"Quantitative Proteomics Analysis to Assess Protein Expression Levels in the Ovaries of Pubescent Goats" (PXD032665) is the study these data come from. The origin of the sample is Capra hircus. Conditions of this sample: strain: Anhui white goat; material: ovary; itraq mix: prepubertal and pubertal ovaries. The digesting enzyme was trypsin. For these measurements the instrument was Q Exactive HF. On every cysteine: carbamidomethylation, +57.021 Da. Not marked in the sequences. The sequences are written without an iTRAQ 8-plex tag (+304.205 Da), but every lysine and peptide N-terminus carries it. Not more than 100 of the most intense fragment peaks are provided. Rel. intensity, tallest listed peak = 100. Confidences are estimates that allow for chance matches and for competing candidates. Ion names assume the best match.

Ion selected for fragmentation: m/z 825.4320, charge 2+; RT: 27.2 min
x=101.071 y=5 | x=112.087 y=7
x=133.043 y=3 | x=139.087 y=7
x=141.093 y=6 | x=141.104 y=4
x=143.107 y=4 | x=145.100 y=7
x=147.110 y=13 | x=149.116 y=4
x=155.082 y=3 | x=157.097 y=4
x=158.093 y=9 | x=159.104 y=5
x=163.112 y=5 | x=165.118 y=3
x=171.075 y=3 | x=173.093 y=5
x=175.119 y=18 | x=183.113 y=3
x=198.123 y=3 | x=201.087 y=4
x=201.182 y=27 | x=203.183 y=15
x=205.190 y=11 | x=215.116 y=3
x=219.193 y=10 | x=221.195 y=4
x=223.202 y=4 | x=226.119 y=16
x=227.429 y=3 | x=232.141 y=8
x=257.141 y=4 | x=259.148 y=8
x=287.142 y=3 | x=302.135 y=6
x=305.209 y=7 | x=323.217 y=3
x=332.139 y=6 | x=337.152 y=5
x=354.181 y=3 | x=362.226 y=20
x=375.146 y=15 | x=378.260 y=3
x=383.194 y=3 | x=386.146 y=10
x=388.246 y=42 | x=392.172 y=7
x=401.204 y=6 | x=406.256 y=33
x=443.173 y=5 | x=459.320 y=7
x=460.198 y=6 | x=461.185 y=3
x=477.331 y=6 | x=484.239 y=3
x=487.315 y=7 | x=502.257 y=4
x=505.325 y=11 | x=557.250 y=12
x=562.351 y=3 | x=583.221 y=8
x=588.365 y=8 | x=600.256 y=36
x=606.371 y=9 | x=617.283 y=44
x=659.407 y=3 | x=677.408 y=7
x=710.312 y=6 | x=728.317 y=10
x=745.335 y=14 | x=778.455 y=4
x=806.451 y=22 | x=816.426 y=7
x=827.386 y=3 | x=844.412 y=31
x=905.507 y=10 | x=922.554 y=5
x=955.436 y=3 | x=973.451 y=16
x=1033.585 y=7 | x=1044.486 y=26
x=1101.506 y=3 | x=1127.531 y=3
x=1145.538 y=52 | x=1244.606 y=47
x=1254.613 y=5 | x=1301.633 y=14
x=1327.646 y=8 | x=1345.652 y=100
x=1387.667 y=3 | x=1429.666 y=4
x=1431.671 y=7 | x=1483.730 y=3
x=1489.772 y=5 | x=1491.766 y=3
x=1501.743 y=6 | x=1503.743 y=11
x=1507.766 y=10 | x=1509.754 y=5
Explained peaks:
- y1, 175.119
- y2, 232.141
- y3, 392.172
- y5, 617.283
- y6, 745.335
- y7, 844.412
- y8, 973.451
- y9, 1044.486
- y10, 1145.538
- y11, 1244.606
- b1, 406.256
- b2, 505.325
- b3, 606.371
- b4, 677.408
- b5, 806.451
- b6, 905.507
- b7, 1033.585
- y1-17, 158.093
- y2-17, 215.116
- y3-17, 375.146
- y5-17, 600.256
- y6-17, 728.317
- y7-17, 827.386
- y8-18, 955.436
- y10-18, 1127.531
- b2-18, 487.315
- b3-18, 588.365
- b4-18, 659.407
- a1, 378.260
- a2, 477.331
- a5, 778.455
- parent-18^2, 816.426
- int(TA-18), 155.082
- int(TA), 173.093
- int(QP-28), 198.123
- int(AE), 201.087
- int(QP), 226.119
- int(TAE), 302.135
- int(PQC), 386.146
- int(VTAE), 401.204
- int(PQCG), 443.173
- Imm-Q, 101.071
- Imm-R-17, 112.087
- Imm-C(cam), 133.043
Peptide matches:
1. TVTAEVQPQCGR, 99%
Molecular formula: C61[13C]7H116N21[15N]O23S
Mass error: -0.9 ppm
Share of listed intensity explained: 53%
Bonds covered: 10 of 11
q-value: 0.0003
Precursor neutral mass: 1648.849 Da